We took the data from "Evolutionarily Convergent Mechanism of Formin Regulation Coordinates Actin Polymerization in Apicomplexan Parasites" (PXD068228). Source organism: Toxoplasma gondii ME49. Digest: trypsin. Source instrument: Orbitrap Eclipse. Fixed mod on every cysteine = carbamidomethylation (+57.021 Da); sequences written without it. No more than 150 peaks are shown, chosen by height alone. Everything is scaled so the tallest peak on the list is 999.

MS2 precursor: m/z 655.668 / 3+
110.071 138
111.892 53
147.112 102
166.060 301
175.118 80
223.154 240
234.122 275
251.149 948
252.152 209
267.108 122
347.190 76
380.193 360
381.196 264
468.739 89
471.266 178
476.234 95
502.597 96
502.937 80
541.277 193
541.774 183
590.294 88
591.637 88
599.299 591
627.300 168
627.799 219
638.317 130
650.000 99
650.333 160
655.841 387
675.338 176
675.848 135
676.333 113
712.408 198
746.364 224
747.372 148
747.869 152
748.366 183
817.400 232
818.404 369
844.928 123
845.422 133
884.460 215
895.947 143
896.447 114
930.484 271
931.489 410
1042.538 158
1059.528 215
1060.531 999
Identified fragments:
| m/z | ion |
|---|---|
| 175.118 | y1+ +R |
| 471.266 | y4+ +PQA |
| 712.408 | y7+ +GAL |
| 884.460 | y9+ +GD |
| 675.338 | y13++ |
| 541.277 | b10++ |
| 627.300 | b12++ +GD |
| 747.869 | b15++ +GAL |
| 895.947 | b18++ +PQA |
| 844.928 | y16-NH3++ |
| 650.000 | prec-NH3+++ |
| 541.774 | b10++ M+1 |
| 627.799 | b12++ M+1 |
| 650.333 | prec-NH3+++ M+1 |
| 748.366 | b15++ M+1 |
| 896.447 | b18++ M+1 |
Top candidate: ASTAERPRPDGDGALPQAR
Assignment confidence: 0.90
Calculated mass: 1963.9824 Da; Intensity explained: 24%; Cleavages seen: 5 of 18; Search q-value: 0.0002; Source protein: Uncharacterized protein (TGME49_257430, A0A125YXV7); Position in protein: 1082-1100; Organism: Toxoplasma gondii; Residues whose order the peaks leave open: A1-R6, P7-D10, G11-D12, G13-L15, P16-A18
Apparently also in the isolation window: LHELAAAQEAEK (2+), giving y1+ 147.112, b2+ 251.149, y3+ 347.190, b3+ 380.193, y4+ 476.234, y7+ 746.364, y8+ 817.400, y9+ 930.484, y10+ 1059.528